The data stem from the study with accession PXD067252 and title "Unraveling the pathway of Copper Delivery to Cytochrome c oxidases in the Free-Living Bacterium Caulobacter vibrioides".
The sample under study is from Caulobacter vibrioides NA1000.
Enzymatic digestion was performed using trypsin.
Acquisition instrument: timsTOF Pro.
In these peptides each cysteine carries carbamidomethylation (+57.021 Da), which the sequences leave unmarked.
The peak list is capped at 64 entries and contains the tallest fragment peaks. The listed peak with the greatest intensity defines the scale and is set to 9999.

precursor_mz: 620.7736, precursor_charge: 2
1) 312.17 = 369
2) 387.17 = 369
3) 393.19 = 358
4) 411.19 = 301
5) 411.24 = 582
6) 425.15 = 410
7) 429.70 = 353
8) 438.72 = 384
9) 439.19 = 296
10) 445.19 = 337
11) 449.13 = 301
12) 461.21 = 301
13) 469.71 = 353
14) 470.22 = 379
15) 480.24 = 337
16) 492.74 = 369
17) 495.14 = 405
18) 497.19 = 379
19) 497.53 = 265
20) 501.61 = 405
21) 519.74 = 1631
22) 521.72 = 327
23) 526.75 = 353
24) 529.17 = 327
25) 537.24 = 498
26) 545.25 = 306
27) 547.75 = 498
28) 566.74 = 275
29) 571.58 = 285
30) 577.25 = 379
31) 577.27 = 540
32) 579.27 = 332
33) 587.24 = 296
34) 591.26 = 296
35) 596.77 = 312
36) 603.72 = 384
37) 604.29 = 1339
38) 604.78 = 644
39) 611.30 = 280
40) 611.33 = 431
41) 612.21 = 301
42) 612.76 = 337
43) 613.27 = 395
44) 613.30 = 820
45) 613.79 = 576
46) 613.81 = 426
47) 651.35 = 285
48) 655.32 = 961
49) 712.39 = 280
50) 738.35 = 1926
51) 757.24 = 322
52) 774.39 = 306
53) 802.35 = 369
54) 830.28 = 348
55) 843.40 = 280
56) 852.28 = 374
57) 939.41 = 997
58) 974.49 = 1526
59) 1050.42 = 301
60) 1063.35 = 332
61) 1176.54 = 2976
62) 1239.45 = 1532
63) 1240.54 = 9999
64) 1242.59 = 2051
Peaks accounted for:
1240.54  p+
738.35  y6-CH4SO+
519.74  y8++
939.41  y7+
655.32  y5+
411.24  y3+
470.22  y7++
577.25  y9++
312.17  y2+
802.35  y6+
545.25  y9-CH4SO++
461.21  y7-H2O++
439.19  b4+
Call: SDVHM[+15.9949]EDVHR
Probability: 0.90
Alternatives: -
Mass error: +1.9 ppm
Explained intensity: 41%
Bonds covered: 7 of 9
Protein: Dihydroxy-acid dehydratase (ilvD, B8H367)
Residues: 319-328
Order not shown by the fragments: E6-D7, H9-R10